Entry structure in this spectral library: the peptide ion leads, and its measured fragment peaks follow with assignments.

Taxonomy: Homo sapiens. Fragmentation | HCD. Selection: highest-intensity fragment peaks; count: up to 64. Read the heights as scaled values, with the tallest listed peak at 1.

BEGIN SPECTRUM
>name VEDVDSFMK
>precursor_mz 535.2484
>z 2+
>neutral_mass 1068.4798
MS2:
120.081:0.11 = imm(F);129.103:0.30 = y(1)-H2O;130.087:0.08 = y(1)-NH3
134.993:0.03;136.076:0.03;147.113:0.17 = y(1)
149.045:0.05;161.092:0.03;167.056:0.14
183.113:0.08;187.108:0.08 = internal DV-CO;199.181:0.04
201.124:1.00 = a(2);215.103:0.09 = internal DV;223.063:0.05
227.066:0.03 = internal ED-H2O;229.119:0.46 = b(2);239.095:0.09
242.187:0.06;245.077:0.05 = internal ED;246.181:0.04
256.165:0.05;260.143:0.03 = y(2)-H2O;278.154:0.20 = y(2)
281.051:0.06;284.009:0.03;299.062:0.84
326.135:0.03 = b(3)-H2O;330.129:0.05 = internal DVD;332.125:0.08 = internal DSF-H2O
341.254:0.05;344.145:0.17 = b(3);344.978:0.07
350.136:0.07 = internal DSF;359.029:0.12;399.152:0.10
415.037:0.30;417.163:0.10 = internal DVDS;420.225:0.03
425.223:0.12 = y(3);503.108:0.06;512.255:0.28 = y(4)
518.225:0.04;528.195:0.03;546.217:0.11
547.291:0.05;549.809:0.04;564.232:0.06
600.385:0.03;609.343:0.06;609.835:0.03
627.281:0.28 = y(5);660.367:0.03;726.348:0.25 = y(6)
727.460:0.04;731.372:0.17;746.395:0.03
775.394:0.03;824.352:0.03 = y(7)-NH3;830.444:0.09
841.377:0.94 = y(7);843.498:0.03;952.406:0.10 = y(8)-H2O
970.420:0.44 = y(8)
END SPECTRUM
Estimated confidence: firm, 99%

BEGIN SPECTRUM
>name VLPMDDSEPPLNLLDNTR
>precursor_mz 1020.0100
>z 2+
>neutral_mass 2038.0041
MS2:
153.103:0.02;161.750:0.01;164.021:0.01
175.120:0.02 = y(1);185.166:0.02 = a(2);201.107:0.03 = internal PM-CO
213.162:0.02 = b(2);227.105:0.01 = internal EP;229.102:0.03 = internal PM
255.165:0.01;294.953:0.02;296.126:0.02
310.213:0.01 = b(3);313.027:0.02;344.129:0.15 = internal PMD
390.212:0.08 = y(3);459.157:0.23 = internal PMDD;505.241:0.05 = y(4)
513.311:0.02;546.190:0.04 = internal PMDDS;576.827:0.21 = y(10)++
618.320:0.03 = y(5);647.236:0.02;657.220:0.15
675.233:0.22 = internal PMDDSE;731.410:0.02 = y(6);763.433:0.02
772.295:0.02;774.299:0.02;845.456:0.03 = y(7)
869.367:0.02 = b(8)-H2O;887.388:0.03 = b(8);901.264:0.02
904.933:0.05 = y(16)-H2O++;913.935:0.24 = y(16)++;1055.581:0.11 = y(9)
1056.601:0.02;1134.645:0.02 = y(10)-H2O;1152.644:1.00 = y(10)
1281.694:0.07 = y(11);1368.718:0.08 = y(12);1483.753:0.03 = y(13)
1484.727:0.02;1598.784:0.05 = y(14)
END SPECTRUM
Estimated confidence: good, 90%

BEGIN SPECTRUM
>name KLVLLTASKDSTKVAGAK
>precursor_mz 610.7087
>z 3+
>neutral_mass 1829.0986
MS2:
129.103:0.95 = y(1)-H2O;130.086:0.08 = y(1)-NH3;136.062:0.10
147.113:0.12 = y(1);157.133:0.02;167.056:0.03
183.150:0.03;185.129:0.04;185.165:0.03 = internal LV-CO
197.165:0.12;213.160:0.10 = internal LV;214.191:0.02 = a(2)
216.134:0.02 = internal SK;218.150:0.03 = y(2);221.085:0.03
224.176:0.03 = b(2)-H2O;225.160:0.03 = b(2)-NH3;239.094:0.20
242.186:0.04 = b(2);275.172:0.04 = y(3);285.010:0.04
299.061:0.18;323.244:0.03 = b(3)-H2O;326.244:0.04 = internal LVL
341.256:0.07 = b(3);346.209:0.09 = y(4);355.070:1.00
373.080:0.06;415.037:0.03;418.996:0.03
445.278:0.03 = y(5);454.339:0.04 = b(4);502.789:0.03 = y(10)++
512.095:0.02;544.836:0.03;559.297:0.03
561.269:0.09;567.421:0.03 = b(5);574.285:0.03
581.823:0.04 = y(12)++;582.328:0.08;582.414:0.03
601.834:0.03;604.699:0.03 = precursor-H2O+++;605.033:0.25 = precursor-NH3+++
605.711:0.04;632.351:0.17 = y(13)++;672.308:0.02
688.892:0.24 = y(14)++;695.000:0.02;724.106:0.02
736.426:0.03 = y(15)-H2O++;739.518:0.02 = b(7);745.436:0.29 = y(15)++
761.449:0.10 = y(8);785.959:0.04 = y(16)-H2O++;794.967:0.51 = y(16)++
842.501:0.04 = b(17)++;851.510:0.30 = y(17)++;876.489:0.15 = y(9)
877.478:0.06;1004.573:0.03 = y(10);1091.597:0.07 = y(11)
1263.698:0.08 = y(13)
END SPECTRUM
Estimated confidence: firm, 99%

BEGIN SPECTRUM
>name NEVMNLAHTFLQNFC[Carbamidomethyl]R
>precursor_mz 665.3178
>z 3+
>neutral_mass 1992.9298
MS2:
143.119:0.08;159.092:0.08;175.119:0.12 = y(1)
181.060:0.08;185.056:0.08;187.144:0.08
199.072:0.18;201.124:0.14;216.098:0.92 = a(2)
226.083:0.44 = b(2)-H2O;233.149:0.17;242.150:0.10 = internal LQ
244.092:1.00 = b(2);246.091:0.20 = internal MN;251.150:0.40
258.144:0.09;301.542:0.08;335.149:0.11 = y(2)
343.161:0.34 = b(3);343.199:0.10;345.160:0.08 = internal VMN
359.176:0.14 = internal MNL;425.722:0.09;464.266:0.10
482.216:0.14 = y(3);513.336:0.10;532.322:0.12
583.331:0.18;596.263:0.44 = y(4);602.784:0.17 = y(9)-H2O++
611.792:0.31 = y(9)++;615.351:0.11;647.305:0.16 = y(10)++
707.301:0.12 = y(5)-NH3;724.320:0.39 = y(5);730.400:0.15
742.468:0.14;760.872:0.39 = y(12)++;761.379:0.44 = y(12)++ iso1
766.399:0.12;783.378:0.41;789.424:0.13
801.436:0.30;817.885:0.14 = y(13)-NH3++;818.386:0.18 = y(13)-NH3++ iso1
826.398:0.97 = y(13)++;837.400:0.30 = y(6);850.443:0.40
855.543:0.14;856.559:0.13;869.469:0.14
875.929:0.18 = y(14)++;876.431:0.61;896.465:0.17
897.456:0.19;902.492:0.50;903.479:0.15
915.060:0.11;945.939:0.12;981.486:0.36
984.472:0.49 = y(7);1085.514:0.80 = y(8);1222.586:0.62 = y(9)
1293.616:0.32 = y(10)
END SPECTRUM
Estimated confidence: firm, 99%

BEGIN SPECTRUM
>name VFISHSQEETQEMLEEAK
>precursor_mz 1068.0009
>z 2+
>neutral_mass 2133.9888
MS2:
110.071:0.13 = imm(H);129.102:0.25 = y(1)-H2O;147.113:0.31 = y(1)
218.151:0.66 = y(2);219.149:0.35 = a(2);225.098:0.28 = internal SH
243.135:0.08 = internal LE;247.145:0.57 = b(2);329.183:0.29 = y(3)-H2O
347.193:0.38 = y(3);360.228:0.07 = b(3);404.184:0.13
452.270:0.08;453.221:0.08;458.227:0.07 = y(4)-H2O
469.950:0.07;476.235:0.62 = y(4);556.326:0.36 = a(5)
566.309:0.31 = b(5)-H2O;584.319:0.27 = b(5);589.321:0.42 = y(5)
653.336:0.11 = b(6)-H2O;665.876:0.35;671.353:0.32 = b(6)
676.874:0.08;708.321:0.48 = b(12)++;720.362:0.30 = y(6)
730.775:0.07;773.844:0.11 = b(13)++;774.350:0.25
799.414:0.11 = b(7);835.875:0.10 = y(14)-H2O++;843.885:0.13
844.874:0.83 = y(14)++;849.406:0.11 = y(7);854.865:0.10
879.389:0.32 = y(15)-H2O++;888.391:1.00 = y(15)++;928.451:0.23 = b(8)
944.929:0.36 = y(16)++;945.437:0.53 = y(16)++ iso1;977.461:0.12 = y(8)
1018.469:0.15 = y(17)++;1045.809:0.09;1051.018:0.09
1057.497:0.38 = b(9);1059.000:0.88 = precursor-H2O++;1078.504:0.13 = y(9)
1156.129:0.09;1207.570:0.15 = y(10);1208.558:0.09
1286.619:0.13 = b(11);1336.592:0.38 = y(11);1415.646:0.35 = b(12)
1464.657:0.27 = y(12);1546.693:0.36 = b(13);1551.689:1.00 = y(13)
1659.781:0.24 = b(14);1660.768:0.29;1688.753:0.13 = y(14)
1775.803:0.13 = y(15);1788.821:0.12 = b(15);1789.790:0.10
1917.846:0.10 = b(16)
END SPECTRUM
Estimated confidence: firm, 99%

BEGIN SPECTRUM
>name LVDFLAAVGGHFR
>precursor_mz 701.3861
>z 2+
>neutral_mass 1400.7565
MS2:
105.066:0.05;120.080:0.10 = imm(F);129.102:0.06
130.087:0.04;147.113:0.12;175.119:0.13 = y(1)
185.165:0.71 = a(2);199.181:0.04;213.160:0.42 = b(2)
233.165:0.02 = internal FL-CO;235.107:0.10 = internal DF-CO;246.181:0.06
248.070:0.10;258.109:0.02;261.159:0.04 = internal FL
263.102:0.11 = internal DF;270.145:0.04;270.181:0.05
298.141:0.06;300.191:0.04 = a(3);322.188:0.04 = y(2)
326.134:0.13;328.186:0.44 = b(3);345.250:0.05
361.153:0.06;361.197:0.02;362.170:0.10 = internal VDF
376.186:0.20 = internal DFL;411.223:0.15;439.218:0.25
447.218:0.08;447.262:0.12 = a(4);474.289:0.05
475.253:0.11 = b(4);489.271:0.05;494.257:0.04
516.268:0.09 = y(4);518.190:0.03;518.262:0.10
538.292:0.09;545.317:0.05;560.305:0.04
573.289:0.48 = y(5);595.309:0.04 = y(11)++;605.333:0.07
617.334:0.04;672.356:0.38 = y(6);726.364:0.04 = y(7)-NH3
734.369:0.09;743.394:0.58 = y(7);772.443:0.08
797.409:0.05 = y(8)-NH3;814.431:1.00 = y(8);829.467:0.49
845.408:0.11;862.432:0.20;927.515:0.35 = y(9)
930.534:0.05;942.556:0.19;961.498:0.11
963.492:0.06;1074.578:0.15 = y(10);1102.576:0.05
1189.610:0.58 = y(11)
END SPECTRUM
Estimated confidence: firm, 99%